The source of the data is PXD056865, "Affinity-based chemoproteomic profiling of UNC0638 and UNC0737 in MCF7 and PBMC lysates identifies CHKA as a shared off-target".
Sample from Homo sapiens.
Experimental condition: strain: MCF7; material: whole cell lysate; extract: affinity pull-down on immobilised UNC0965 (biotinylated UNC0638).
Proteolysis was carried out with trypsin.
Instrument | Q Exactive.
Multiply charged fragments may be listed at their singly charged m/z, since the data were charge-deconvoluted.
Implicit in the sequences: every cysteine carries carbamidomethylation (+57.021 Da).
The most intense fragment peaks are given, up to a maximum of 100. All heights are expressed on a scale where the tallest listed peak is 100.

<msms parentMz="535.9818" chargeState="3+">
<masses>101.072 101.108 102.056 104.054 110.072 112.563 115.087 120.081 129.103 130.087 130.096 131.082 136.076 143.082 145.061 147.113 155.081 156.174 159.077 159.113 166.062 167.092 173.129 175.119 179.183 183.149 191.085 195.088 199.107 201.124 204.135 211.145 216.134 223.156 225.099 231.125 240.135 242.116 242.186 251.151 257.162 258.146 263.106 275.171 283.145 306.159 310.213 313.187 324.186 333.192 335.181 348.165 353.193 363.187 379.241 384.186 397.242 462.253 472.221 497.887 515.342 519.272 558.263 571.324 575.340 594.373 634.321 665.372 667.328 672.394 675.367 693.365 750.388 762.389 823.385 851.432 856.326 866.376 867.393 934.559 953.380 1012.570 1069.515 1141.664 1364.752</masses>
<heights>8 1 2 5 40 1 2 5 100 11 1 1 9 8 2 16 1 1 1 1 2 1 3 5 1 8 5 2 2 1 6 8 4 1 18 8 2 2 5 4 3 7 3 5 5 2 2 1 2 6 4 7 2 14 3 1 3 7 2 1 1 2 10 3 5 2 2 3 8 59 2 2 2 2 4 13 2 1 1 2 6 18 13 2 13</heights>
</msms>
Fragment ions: 147.11 [y1 +K] | 363.19 [y3 +SE] | 462.25 [y4 +V] | 575.34 [y5 +L] | 672.39 [y6 +P] | 1012.57 [y10] | 1364.75 [y13 +HSK] | 242.19 [b2 +IK] | 379.24 [b3 +H] | 594.37 [b5 +SK] | 934.56 [b9] | 129.10 [y1-18] | 130.09 [y1-17] | 258.15 [y2-18] | 242.12 [PGS internal] | 310.21 [VPL internal] | 313.19 [SKP internal] | 335.18 [KHS-18 internal] | 353.19 [KHS internal] | 397.24 [SVPL internal] | 101.11 [K immonium] | 102.06 [E immonium] | 110.07 [H immonium]
Suggested sequence: IKHSKPGSVPLVSEK
Certainty: 0.99
Chemical formula: C72H124N20O21
Monoisotopic mass: 1604.9250 Da
Explained intensity: 57%
Backbone bonds with an ion: 8 of 14
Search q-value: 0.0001
Species: Homo sapiens
Observed mass: 1604.924 Da